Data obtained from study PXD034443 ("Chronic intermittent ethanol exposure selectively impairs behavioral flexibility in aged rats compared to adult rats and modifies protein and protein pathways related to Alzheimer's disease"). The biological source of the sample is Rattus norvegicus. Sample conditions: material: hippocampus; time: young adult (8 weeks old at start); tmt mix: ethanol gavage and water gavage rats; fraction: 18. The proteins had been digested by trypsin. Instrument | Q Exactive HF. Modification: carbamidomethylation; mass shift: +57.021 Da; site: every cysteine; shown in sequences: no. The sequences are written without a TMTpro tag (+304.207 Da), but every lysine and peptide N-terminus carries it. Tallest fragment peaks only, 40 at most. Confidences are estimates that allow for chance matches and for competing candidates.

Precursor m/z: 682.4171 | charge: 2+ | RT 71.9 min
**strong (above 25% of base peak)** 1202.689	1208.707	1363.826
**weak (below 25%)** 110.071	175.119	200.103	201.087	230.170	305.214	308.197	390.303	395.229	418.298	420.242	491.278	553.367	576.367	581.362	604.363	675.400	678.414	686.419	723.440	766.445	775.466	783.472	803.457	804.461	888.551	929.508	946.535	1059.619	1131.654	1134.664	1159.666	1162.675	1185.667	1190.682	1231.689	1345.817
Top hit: LYPPLSTIR
Certainty: firm
Lower-ranked matches: none
Mods: only the fixed ones; Chemical formula: C58[13C]7H107N13[15N]2O16; Error: +0.1 ppm; Share of listed intensity explained: 40%; Order not fixed by the main ion series: S6-I8
Peak identities: 175.119: y1, 686.419: y6, 783.472: y7, 946.535: y8, 418.298: b1, 581.362: b2, 678.414: b3, 775.466: b4, 888.551: b5, 766.445: y7-NH3, 929.508: y8-NH3, 390.303: a1, 553.367: a2, 1363.826: precursor, 308.197: internal PPL, 395.229: internal PPLS, 305.214: whole tag